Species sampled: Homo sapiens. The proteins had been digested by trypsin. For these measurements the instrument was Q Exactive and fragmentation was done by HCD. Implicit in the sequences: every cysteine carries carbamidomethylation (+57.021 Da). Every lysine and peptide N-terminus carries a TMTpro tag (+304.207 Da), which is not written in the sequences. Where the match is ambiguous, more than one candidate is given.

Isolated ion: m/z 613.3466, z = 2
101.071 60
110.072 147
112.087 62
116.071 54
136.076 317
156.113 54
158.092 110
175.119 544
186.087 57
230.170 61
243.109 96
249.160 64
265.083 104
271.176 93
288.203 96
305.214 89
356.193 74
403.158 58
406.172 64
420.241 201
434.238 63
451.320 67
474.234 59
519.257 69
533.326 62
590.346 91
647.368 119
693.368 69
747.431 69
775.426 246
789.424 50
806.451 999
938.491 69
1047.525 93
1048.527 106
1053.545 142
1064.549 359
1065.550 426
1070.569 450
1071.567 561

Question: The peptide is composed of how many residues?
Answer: Number of residues: 8.

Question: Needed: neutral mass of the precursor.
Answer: 1224.679 Da, obtained as 2 × (m/z − 1.00728).

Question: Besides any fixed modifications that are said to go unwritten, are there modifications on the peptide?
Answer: No, there is none to report.

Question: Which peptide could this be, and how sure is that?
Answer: DLGGQYLR
ID confidence: high

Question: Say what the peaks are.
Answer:
806.451 y_7
175.119 y_1
136.076 immonium Y
775.426 b_5
420.241 b_1
647.368 b_4
158.092 y_1-17
243.109 GGQ internal
288.203 y_2
271.176 y_2-17
590.346 b_3
305.214 cleaved tag
356.193 LGGQ internal
747.431 a_5
938.491 b_6
693.368 y_6
406.172 GGQY internal
434.238 y_3-17
112.087 immonium R-17
533.326 b_2
101.071 immonium Q
186.087 GQ internal
789.424 y_7-17

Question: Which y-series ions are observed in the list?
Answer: y1, y2, y6 and y7.